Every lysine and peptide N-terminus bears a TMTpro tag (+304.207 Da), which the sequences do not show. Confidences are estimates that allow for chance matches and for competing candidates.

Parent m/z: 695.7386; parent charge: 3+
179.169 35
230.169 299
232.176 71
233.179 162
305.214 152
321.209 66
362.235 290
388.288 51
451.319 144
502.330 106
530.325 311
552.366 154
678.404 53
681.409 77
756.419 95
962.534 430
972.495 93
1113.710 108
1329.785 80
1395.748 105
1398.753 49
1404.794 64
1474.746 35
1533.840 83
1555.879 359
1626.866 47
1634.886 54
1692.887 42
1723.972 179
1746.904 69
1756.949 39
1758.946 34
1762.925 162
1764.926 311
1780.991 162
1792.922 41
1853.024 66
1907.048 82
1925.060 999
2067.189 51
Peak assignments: y1 +K (451.32), y2 +T (552.37), y3 +E (681.41), y4 +K (1113.71), y6 +SE (1329.79), y8 +PE (1555.88), y10 +PA (1723.97), b1 +G (362.24), b3 +PA (530.33), b5 +PE (756.42), b7 +SE (972.50), b8 +K (1404.79), b9 +E (1533.84), b10 +T (1634.89), a3 (502.33), intact tag (305.21)
Leading candidate: GPAPESEKETK (0.99)
Modified residues: only the fixed ones
Precursor error: +0.2 ppm
Bond coverage: 7 of 10
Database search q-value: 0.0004
Source protein: Mast cell carboxypeptidase A (Cpa3, P15089)
Organism: Mus musculus
Residues whose order the peaks leave open: P2-A3, P4-E5, S6-E7

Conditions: The sample comes from Mus musculus. Experimental condition: strain: C57BL/6J; genotype: wild type; mixed in run: ages 6, 15, 24 and 30 months. The proteins had been digested by trypsin. Mass spectrometer used: Orbitrap Fusion Lumos.